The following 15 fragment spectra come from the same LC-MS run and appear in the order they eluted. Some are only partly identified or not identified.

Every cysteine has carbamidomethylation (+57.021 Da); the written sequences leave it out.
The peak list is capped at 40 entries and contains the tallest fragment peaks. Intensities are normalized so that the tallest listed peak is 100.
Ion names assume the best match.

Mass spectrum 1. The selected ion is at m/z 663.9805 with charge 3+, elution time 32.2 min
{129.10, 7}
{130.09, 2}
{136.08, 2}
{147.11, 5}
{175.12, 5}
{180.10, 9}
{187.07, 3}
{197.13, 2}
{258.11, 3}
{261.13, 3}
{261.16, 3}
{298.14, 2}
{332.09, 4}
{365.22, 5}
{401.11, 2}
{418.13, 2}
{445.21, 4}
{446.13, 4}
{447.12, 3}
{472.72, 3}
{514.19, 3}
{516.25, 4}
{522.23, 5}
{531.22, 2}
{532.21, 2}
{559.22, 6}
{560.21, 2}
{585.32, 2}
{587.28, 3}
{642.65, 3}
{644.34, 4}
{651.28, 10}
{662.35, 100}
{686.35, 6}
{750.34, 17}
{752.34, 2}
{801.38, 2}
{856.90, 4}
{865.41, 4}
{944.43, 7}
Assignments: 147.11 = y1; 261.16 = y2; 686.35 = y12++; 801.38 = y14++; 261.13 = b2; 129.10 = y1-H2O; 130.09 = y1-NH3; 197.13 = b2-CH4SO; 642.65 = precursor-CH4SO+++
Possible identities:
  LM[Oxidation]QDDNRGLEQGIQDNK, probability 0.90

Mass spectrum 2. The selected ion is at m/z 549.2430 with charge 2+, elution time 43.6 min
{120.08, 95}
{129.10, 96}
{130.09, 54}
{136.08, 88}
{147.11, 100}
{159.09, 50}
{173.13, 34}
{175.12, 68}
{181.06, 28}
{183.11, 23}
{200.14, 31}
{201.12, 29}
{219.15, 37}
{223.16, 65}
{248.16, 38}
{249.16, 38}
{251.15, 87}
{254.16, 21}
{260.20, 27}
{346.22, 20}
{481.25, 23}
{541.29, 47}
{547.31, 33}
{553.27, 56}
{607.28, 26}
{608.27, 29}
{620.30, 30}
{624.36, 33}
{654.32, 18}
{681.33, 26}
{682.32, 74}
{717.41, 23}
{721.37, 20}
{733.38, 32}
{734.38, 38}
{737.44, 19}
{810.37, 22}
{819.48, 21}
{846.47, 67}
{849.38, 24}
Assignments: 147.11 = y1; 608.27 = y5; 721.37 = y6; 129.10 = y1-H2O; 130.09 = y1-NH3; 159.09 = imm(W)
Possible identities:
  NM[Oxidation]DIAM[Oxidation]GWK, probability 0.90

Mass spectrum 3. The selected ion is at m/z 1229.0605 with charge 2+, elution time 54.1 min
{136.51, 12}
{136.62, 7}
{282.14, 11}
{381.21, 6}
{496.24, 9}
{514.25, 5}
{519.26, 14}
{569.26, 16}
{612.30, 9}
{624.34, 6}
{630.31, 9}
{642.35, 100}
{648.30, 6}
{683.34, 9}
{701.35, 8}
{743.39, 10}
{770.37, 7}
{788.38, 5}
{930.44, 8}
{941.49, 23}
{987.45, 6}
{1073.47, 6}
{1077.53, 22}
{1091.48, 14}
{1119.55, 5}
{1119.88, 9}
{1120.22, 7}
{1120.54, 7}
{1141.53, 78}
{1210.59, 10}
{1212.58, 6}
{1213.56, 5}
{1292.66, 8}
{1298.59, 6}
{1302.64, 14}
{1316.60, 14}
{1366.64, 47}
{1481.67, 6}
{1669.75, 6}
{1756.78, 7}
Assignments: 519.26 = y5; 648.30 = y6; 930.44 = y10; 987.45 = y11; 1141.53 = y13; 1212.58 = y14; 1366.64 = y16; 1481.67 = y17; 1669.75 = y19; 1756.78 = y20; 630.31 = b7; 701.35 = b8; 788.38 = b9; 1091.48 = b12; 1316.60 = b15; 1077.53 = y13-CH4SO; 1302.64 = y16-CH4SO; 612.30 = b7-H2O; 683.34 = b8-H2O; 770.37 = b9-H2O; 1073.47 = b12-H2O; 1298.59 = b15-H2O
Possible identities:
  ALASGTEASSTDPGAPGGPGGAEGPM[Oxidation]AK, probability 0.90

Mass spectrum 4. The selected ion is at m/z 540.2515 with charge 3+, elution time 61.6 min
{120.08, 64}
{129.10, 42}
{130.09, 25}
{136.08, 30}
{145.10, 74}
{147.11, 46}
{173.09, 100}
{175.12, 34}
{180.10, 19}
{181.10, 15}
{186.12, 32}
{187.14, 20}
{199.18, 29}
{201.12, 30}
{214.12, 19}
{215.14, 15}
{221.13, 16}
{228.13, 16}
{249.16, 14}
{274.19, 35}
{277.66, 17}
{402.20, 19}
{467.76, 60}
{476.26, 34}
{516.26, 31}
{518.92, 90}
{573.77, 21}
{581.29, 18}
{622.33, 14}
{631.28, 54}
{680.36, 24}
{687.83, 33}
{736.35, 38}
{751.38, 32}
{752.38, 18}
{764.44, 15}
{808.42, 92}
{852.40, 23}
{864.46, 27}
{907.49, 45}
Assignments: 175.12 = y1; 274.19 = y2; 402.20 = y6++; 516.26 = y8++; 573.77 = y9++; 631.28 = y10++; 687.83 = y11++; 736.35 = y12++; 181.10 = b2-CH4SO; 518.92 = precursor-CH4SO+++
Possible identities:
  M[Oxidation]PLDDLDREDEVR, probability 0.99

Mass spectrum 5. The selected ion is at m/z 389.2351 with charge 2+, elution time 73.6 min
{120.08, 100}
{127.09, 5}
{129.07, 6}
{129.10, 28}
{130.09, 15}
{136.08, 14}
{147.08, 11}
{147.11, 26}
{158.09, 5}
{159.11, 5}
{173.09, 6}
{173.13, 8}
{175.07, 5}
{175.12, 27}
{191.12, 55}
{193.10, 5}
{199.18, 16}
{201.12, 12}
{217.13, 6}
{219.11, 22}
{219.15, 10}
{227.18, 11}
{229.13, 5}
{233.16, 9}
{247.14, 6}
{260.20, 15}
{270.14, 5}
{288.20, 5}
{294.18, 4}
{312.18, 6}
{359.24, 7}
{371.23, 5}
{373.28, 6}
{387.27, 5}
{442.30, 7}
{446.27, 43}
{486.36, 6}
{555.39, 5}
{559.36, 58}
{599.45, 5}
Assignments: 175.12 = y1; 359.24 = y3; 446.27 = y4; 559.36 = y5; 219.11 = b2; 158.09 = y1-NH3; 229.13 = y2-NH3; 191.12 = a2; 173.13 = internal LS-CO; 201.12 = internal LS; 120.08 = imm(F)
Possible identities:
  AFLSLAR, probability 0.90

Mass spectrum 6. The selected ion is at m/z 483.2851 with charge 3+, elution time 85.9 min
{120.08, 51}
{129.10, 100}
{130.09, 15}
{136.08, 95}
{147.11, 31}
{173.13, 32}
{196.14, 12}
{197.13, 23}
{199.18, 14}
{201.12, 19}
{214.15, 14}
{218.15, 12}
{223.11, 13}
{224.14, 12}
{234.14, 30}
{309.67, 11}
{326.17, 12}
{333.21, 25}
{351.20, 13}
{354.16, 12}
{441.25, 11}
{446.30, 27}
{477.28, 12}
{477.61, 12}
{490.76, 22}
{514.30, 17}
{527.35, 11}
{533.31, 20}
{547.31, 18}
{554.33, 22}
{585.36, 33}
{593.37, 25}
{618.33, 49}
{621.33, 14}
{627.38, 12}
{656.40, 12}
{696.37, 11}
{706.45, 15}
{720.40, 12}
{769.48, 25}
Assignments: 147.11 = y1; 618.33 = y5; 309.67 = y5++; 490.76 = y8++; 547.31 = y9++; 129.10 = y1-H2O; 130.09 = y1-NH3; 554.33 = y5-CH4SO; 224.14 = b2-H2O; 214.15 = a2; 477.28 = precursor-H2O+++; 120.08 = imm(F); 477.61 = precursor-H2O+++ isotope
Possible identities:
  QLLLSFKPVM[Oxidation]QK, probability 0.90
Probably co-isolated: EELFIVSK (2+, m/z 482.77): 234.14 = y2; 333.21 = y3; 446.30 = y4; 593.37 = y5; 706.45 = y6

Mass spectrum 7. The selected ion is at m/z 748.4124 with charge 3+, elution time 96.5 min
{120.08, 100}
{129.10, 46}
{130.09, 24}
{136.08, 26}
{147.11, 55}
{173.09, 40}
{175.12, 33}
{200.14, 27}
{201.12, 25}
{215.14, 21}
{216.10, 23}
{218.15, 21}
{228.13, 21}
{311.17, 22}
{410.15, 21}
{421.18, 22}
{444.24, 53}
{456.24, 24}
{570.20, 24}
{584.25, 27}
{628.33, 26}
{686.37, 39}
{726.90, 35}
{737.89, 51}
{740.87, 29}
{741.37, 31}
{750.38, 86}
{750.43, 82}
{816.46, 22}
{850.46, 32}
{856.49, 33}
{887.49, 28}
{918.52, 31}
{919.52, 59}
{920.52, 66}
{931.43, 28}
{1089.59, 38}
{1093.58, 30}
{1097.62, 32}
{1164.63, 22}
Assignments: 147.11 = y1; 218.15 = y2; 887.49 = y9; 444.24 = y9++; 1097.62 = y11; 628.33 = b6; 129.10 = y1-H2O; 130.09 = y1-NH3; 200.14 = y2-H2O; 201.12 = y2-NH3
Possible identities:
  AGRPVM[Oxidation]PPPQVPLPTSSISPAK, probability 0.60

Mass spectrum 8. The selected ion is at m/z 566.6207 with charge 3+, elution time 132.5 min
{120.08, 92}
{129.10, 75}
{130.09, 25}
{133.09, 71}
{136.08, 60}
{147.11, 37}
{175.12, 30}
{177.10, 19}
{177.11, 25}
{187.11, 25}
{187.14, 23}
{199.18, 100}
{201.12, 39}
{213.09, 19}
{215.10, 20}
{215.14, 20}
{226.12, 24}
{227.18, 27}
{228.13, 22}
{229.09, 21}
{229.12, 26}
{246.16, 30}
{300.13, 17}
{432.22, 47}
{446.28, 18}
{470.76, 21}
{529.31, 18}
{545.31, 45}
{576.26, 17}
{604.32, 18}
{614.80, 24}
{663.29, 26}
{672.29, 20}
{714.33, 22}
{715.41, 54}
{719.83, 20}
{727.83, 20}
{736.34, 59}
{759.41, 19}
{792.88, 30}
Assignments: 175.12 = y1; 614.80 = y10++; 300.13 = b3; 136.08 = imm(Y)
Possible identities:
  QGNAVTLGDYYQGRR, probability 0.50
  LIKNNASTDYDLSDK at M+1, probability 0.10

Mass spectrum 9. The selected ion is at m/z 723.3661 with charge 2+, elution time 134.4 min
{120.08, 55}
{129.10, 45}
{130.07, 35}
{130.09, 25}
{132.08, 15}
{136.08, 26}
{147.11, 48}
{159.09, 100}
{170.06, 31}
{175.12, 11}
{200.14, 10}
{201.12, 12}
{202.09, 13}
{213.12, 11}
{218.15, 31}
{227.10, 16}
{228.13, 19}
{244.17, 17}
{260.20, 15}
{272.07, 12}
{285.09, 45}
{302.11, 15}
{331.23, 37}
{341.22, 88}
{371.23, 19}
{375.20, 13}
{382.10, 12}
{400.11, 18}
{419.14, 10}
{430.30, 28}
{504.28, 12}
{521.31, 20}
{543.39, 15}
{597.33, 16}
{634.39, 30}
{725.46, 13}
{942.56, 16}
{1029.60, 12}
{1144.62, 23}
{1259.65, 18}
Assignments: 147.11 = y1; 218.15 = y2; 331.23 = y3; 430.30 = y4; 543.39 = y5; 942.56 = y9; 1029.60 = y10; 1144.62 = y11; 1259.65 = y12; 302.11 = b2; 129.10 = y1-H2O; 130.09 = y1-NH3; 200.14 = y2-H2O; 201.12 = y2-NH3; 159.09 = imm(W)
Possible identities:
  WDDSGNDIIVLAK, probability 0.99

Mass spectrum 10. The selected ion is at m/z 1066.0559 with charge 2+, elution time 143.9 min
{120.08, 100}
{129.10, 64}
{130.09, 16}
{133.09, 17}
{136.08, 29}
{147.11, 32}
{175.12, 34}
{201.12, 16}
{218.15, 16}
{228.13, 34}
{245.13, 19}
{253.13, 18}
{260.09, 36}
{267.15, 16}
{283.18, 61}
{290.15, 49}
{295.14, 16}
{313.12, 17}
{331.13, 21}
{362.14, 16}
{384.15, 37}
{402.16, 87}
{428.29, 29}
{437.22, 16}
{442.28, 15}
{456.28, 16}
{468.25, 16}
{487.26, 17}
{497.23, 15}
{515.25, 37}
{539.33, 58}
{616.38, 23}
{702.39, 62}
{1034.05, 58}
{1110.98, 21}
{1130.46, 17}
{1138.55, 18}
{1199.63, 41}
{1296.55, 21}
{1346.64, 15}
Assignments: 175.12 = y1; 616.38 = y5; 1199.63 = y10; 1346.64 = y11; 456.28 = b4; 428.29 = a4; 1034.05 = precursor-CH4SO++
Possible identities:
  KLDVSIEM[Oxidation]PEELDISQLR, probability 0.90

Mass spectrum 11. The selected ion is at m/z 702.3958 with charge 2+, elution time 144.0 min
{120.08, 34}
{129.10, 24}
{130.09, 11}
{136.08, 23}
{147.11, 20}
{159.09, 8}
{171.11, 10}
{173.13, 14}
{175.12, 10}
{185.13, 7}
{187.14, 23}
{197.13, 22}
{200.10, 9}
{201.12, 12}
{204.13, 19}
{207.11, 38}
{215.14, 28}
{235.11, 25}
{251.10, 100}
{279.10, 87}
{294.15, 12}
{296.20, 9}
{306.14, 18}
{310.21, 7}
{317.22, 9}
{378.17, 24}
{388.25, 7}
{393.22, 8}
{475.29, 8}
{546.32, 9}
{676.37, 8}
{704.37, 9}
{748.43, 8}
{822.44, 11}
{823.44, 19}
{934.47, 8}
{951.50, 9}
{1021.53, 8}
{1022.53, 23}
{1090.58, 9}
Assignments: 147.11 = y1; 294.15 = y2; 393.22 = y3; 748.43 = y6; 1090.58 = y9; 215.14 = b2; 129.10 = y1-H2O; 130.09 = y1-NH3; 197.13 = b2-H2O; 296.20 = b3-H2O; 187.14 = a2
Possible identities:
  ITVNEVELLVM[Oxidation]K, probability 0.99

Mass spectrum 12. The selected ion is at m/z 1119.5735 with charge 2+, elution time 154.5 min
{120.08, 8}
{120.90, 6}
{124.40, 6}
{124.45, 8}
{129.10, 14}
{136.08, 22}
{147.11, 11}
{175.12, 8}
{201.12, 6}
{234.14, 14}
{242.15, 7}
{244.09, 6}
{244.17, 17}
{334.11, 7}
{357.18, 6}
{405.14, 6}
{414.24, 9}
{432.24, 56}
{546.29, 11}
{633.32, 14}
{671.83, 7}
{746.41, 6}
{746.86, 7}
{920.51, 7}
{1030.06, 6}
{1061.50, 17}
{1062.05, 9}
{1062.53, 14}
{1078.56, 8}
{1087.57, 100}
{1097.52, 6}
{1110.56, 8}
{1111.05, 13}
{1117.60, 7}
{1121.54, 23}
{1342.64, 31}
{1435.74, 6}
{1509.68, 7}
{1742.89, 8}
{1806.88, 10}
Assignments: 147.11 = y1; 234.14 = y2; 432.24 = y4; 546.29 = y5; 633.32 = y6; 1062.05 = y19++; 334.11 = b3; 405.14 = b4; 746.86 = b13++; 1806.88 = b16; 129.10 = y1-H2O; 414.24 = y4-H2O; 1742.89 = b16-CH4SO; 1087.57 = precursor-CH4SO++; 1110.56 = precursor-H2O++; 1111.05 = precursor-NH3++; 120.08 = imm(F)
Possible identities:
  DM[Oxidation]AAFNERPIIFALSNPTSK, probability 0.90

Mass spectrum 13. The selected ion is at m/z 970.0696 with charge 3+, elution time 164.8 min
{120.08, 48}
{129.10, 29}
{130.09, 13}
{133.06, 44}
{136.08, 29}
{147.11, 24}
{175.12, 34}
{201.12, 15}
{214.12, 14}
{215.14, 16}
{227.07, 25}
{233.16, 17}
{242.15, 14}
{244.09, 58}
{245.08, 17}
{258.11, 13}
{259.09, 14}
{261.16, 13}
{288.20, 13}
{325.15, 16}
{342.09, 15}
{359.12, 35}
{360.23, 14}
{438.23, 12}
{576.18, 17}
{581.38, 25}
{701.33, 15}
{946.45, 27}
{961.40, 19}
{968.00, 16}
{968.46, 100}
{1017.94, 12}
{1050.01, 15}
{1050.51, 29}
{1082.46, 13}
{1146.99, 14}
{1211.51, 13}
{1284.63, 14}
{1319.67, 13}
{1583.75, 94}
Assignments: 147.11 = y1; 360.23 = y3; 961.40 = y15++; 1017.94 = y16++; 1082.46 = y17++; 1146.99 = y18++; 244.09 = b2; 359.12 = b3; 129.10 = y1-H2O; 130.09 = y1-NH3; 227.07 = b2-NH3; 342.09 = b3-NH3; 120.08 = imm(F)
Possible identities:
  DQDEQEELDFLFDEEM[Oxidation]EQM[Oxidation]DGRK, probability 0.90

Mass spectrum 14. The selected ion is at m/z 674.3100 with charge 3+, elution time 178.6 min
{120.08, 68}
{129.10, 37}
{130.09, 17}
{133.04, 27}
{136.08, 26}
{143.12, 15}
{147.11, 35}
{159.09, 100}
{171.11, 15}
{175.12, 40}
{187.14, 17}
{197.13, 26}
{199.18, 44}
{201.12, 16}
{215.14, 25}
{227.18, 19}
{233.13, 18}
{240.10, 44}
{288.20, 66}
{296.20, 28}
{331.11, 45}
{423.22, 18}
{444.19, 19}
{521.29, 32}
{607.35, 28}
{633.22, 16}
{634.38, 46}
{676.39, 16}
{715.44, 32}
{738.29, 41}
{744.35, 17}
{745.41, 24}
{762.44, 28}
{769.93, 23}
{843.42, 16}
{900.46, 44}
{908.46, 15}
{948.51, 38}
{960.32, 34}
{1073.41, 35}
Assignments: 147.11 = y1; 521.29 = y5; 634.38 = y6; 762.44 = y7; 948.51 = y8; 633.22 = b6; 960.32 = b9; 1073.41 = b10; 129.10 = y1-H2O; 130.09 = y1-NH3; 745.41 = y7-NH3; 159.09 = imm(W)
Possible identities:
  DPTGM[Oxidation]DPDDIWQLSSSLK, probability 0.90

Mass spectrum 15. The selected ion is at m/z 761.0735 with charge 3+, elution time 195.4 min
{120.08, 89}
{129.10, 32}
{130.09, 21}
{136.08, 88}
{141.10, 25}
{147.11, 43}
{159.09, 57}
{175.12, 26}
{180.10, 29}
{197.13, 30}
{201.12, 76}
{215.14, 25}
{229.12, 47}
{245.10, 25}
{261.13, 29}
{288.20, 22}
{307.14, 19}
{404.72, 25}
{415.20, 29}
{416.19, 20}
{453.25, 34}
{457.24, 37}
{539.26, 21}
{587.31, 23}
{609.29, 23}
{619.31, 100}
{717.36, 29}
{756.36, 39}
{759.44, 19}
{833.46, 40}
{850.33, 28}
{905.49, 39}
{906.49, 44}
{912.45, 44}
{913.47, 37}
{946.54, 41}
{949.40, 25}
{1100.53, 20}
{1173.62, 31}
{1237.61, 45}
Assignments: 147.11 = y1; 1237.61 = y11; 619.31 = y11++; 261.13 = b2; 717.36 = b7; 129.10 = y1-H2O; 130.09 = y1-NH3; 1173.62 = y11-CH4SO; 587.31 = y11-CH4SO++; 197.13 = b2-CH4SO; 120.08 = imm(F)
Possible identities:
  LM[Oxidation]ISAGQLTLPM[Oxidation]EAGLVEFTK, probability 0.60

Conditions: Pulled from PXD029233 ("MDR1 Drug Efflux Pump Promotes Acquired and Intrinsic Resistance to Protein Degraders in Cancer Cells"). Sample species: Homo sapiens. Sample details: strain: SUM159; material: cancer cells; resistance: MZ1-resistant; extract: total proteome. The digestion used trypsin. Fragmented using HCD.